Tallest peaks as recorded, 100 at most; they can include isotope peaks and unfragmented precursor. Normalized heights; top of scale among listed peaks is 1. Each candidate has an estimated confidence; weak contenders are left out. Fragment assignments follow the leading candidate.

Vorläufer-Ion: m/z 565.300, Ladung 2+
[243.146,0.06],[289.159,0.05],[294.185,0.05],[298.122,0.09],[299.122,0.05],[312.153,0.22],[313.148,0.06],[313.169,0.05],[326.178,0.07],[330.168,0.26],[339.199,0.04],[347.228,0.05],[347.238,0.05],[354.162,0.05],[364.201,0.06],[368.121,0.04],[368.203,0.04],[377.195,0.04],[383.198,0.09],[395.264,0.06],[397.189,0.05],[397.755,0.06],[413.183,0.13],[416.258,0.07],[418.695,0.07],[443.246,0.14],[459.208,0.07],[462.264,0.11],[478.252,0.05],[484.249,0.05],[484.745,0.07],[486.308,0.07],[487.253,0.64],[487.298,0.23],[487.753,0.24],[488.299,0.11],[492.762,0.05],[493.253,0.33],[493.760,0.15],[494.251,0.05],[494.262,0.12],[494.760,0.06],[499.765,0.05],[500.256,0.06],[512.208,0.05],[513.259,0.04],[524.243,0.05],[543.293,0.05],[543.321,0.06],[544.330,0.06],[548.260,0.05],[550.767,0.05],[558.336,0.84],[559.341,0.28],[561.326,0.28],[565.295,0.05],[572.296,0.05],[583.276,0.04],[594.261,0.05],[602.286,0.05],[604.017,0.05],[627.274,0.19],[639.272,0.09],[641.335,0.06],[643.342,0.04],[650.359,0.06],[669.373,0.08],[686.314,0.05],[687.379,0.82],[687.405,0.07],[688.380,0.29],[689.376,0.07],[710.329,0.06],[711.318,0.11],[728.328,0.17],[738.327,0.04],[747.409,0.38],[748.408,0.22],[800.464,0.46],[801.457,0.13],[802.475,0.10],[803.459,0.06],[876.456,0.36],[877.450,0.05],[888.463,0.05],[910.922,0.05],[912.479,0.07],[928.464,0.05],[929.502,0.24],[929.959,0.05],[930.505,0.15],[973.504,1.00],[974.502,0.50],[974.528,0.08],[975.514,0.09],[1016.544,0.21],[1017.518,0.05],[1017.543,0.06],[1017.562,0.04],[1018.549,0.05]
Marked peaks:
347.228 y3
462.264 y4
561.326 y5
747.409 y6
876.456 y7
973.504 y8
487.253 y8 2+
383.198 b3
543.321 y5-H2O
478.252 y8-H2O 2+
413.183 int. PEW
728.328 int. PEWVDT
487.753 y8 2+ isotope
748.408 y6 isotope
974.502 y8 isotope
First choice: [+57.0215]-VPEWVDTVK [probable, 90%]
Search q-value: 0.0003
Organism: Homo sapiens

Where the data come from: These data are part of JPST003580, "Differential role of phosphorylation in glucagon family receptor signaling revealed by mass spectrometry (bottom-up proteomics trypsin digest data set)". The specimen is from Homo sapiens. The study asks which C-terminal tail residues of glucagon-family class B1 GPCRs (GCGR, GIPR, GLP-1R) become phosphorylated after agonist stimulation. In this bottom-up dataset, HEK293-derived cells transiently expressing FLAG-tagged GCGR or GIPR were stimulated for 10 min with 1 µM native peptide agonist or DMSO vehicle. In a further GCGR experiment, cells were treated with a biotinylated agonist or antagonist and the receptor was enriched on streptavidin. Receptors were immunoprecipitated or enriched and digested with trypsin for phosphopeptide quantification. Conditions of this sample: strain: FreeStyle 293-F; material: cells; treatment: glucagon (1-29); dose: 1 µM; time: 10 min. Enzyme: trypsin.